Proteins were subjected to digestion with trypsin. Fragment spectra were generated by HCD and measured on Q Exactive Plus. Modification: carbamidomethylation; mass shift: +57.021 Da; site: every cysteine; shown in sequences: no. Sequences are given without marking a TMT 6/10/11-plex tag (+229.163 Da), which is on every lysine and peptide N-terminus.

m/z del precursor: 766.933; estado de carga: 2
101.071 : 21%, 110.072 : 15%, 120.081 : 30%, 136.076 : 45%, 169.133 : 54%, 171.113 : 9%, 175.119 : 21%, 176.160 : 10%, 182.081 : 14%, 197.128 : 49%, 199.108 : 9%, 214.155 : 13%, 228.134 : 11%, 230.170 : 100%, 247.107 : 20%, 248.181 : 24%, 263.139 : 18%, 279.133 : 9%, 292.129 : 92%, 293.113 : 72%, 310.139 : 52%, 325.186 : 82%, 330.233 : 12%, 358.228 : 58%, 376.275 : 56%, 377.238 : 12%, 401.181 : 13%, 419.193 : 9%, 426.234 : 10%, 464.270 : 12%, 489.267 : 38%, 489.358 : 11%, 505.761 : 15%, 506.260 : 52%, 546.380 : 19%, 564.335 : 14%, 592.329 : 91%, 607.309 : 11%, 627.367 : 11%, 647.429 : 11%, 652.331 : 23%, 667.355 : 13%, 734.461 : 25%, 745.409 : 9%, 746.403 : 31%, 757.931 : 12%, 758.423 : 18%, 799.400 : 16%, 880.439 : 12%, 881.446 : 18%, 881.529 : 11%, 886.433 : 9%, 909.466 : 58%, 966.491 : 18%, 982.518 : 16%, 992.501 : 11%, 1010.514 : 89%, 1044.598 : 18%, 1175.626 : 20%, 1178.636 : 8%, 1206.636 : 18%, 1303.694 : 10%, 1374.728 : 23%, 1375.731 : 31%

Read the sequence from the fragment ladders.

From precursor m/z 766.933 and charge 2+, the neutral mass comes to 1531.851 Da.

The y series goes from the C-terminus, and its starting value is water plus a proton (19.018):
y1 376.275: +357.257 = K(+229.16)
y2 489.358: +113.083 = L/I
y3 546.380: +57.022 = G
y4 647.429: +101.049 = T
y5 734.461: +87.032 = S
y6 881.529: +147.068 = F
y7 1044.598: +163.069 = Y
y8 1175.626: +131.028 = M
Delta (MH+ - last y): 357.23 = Q with the terminal +229.16

The b series goes from the N-terminus, and its starting value is a proton (1.007):
b1 358.228: +357.221 = Q with the terminal +229.16
b2 489.267: +131.039 = M
b3 652.331: +163.064 = Y
b4 799.400: +147.069 = F
b5 886.433: +87.033 = S

Result: QMYFSTGLK, 1531.847 Da (calculated). The masses do not tell L from I, so that choice is not read from the ladders.

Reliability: 99%
Labelled peaks:
immonium Q: 101.071
immonium F: 120.081
immonium Y: 136.076
tag ion: 230.170
a1: 330.233
b1: 358.228
y1: 376.275
b2: 489.267
y2: 489.358
y3: 546.380
y4: 647.429
b3: 652.331
y5: 734.461
p-H2O++: 757.931
p-NH3++: 758.423
b4: 799.400
y6: 881.529
b5: 886.433
y7: 1044.598
y8: 1175.626